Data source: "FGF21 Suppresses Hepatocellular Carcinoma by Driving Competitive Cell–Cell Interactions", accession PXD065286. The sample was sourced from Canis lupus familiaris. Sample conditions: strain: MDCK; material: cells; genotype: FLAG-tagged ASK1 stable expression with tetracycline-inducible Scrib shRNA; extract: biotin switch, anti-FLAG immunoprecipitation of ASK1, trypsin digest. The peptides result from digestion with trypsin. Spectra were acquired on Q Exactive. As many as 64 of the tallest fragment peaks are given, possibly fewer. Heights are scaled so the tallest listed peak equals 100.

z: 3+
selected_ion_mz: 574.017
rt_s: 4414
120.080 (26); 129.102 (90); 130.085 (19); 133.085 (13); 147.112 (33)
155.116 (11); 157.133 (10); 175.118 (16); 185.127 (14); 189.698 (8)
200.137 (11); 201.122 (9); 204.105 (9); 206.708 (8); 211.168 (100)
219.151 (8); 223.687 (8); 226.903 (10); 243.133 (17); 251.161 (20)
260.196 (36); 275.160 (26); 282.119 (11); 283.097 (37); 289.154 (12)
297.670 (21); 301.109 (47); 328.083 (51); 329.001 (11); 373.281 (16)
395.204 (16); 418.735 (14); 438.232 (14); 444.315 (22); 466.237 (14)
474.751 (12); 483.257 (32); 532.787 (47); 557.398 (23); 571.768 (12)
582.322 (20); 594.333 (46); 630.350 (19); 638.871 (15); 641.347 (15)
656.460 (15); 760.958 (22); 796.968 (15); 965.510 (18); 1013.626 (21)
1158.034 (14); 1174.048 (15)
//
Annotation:
| m/z | ion |
|---|---|
| 147.112 | y1 +K |
| 260.196 | y2 +L |
| 373.281 | y3 +L |
| 444.315 | y4 +A |
| 557.398 | y5 +L |
| 656.460 | y6 +V |
| 1013.626 | y9 +EEV |
| 760.958 | y14^2 |
| 200.137 | b2 +KA |
| 594.333 | b6 |
| 297.670 | b6^2 |
| 418.735 | b8^2 +LE |
| 965.510 | b9 +E |
| 483.257 | b9^2 |
| 532.787 | b10^2 +V |
| 582.322 | b11^2 +V |
| 638.871 | b12^2 +L |
| 129.102 | y1-18 |
| 130.085 | y1-17 |
| 289.154 | b6-17^2 |
| 474.751 | b9-17^2 |
| 630.350 | b12-17^2 |
| 157.133 | AL-28 internal |
| 185.127 | AL internal |
| 201.122 | LS internal |
| 243.133 | LE internal |
| 282.119 | SGH internal |
| 395.204 | LSGH internal |
ID: KALSGHLEEVVLALLK, secure
Modified residues: none | Elemental formula: C79H138N20O22 | Monoisotopic mass: 1719.0295 Da | Share of listed intensity explained: 56% | Cleavages seen: 11 of 15